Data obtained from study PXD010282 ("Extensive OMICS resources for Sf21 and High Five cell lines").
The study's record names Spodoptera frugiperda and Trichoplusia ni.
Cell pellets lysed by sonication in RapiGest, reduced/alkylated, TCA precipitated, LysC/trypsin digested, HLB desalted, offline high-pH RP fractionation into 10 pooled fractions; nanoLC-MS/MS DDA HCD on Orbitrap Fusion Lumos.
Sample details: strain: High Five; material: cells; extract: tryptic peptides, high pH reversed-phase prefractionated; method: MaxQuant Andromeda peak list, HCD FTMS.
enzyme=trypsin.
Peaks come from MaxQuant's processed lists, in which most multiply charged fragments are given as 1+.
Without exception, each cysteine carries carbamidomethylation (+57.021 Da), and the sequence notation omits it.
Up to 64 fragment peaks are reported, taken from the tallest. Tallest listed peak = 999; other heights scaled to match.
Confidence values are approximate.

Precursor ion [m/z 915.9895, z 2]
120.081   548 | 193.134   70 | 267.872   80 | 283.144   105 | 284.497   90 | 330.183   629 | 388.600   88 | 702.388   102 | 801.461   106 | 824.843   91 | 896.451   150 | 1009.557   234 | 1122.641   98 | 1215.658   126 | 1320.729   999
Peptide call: VTFYPTLLYNVLMEK
Estimated confidence: 0.90
PTMs: none
Formula: C88H135N17O23S
Calculated mass: 1829.9637 Da
Error: +0.4 ppm
Matched intensity: 76%
Backbone bonds with an ion: 4 of 14
Measured neutral mass: 1829.964 Da
Order not fixed by the main ion series: V1-Y4, P5-T6, Y9-K15
Peak identities: [(896.451, "y7"), (1009.557, "y8"), (1122.641, "y9"), (1320.729, "y11"), (330.183, "b3-H2O"), (120.081, "immonium F")]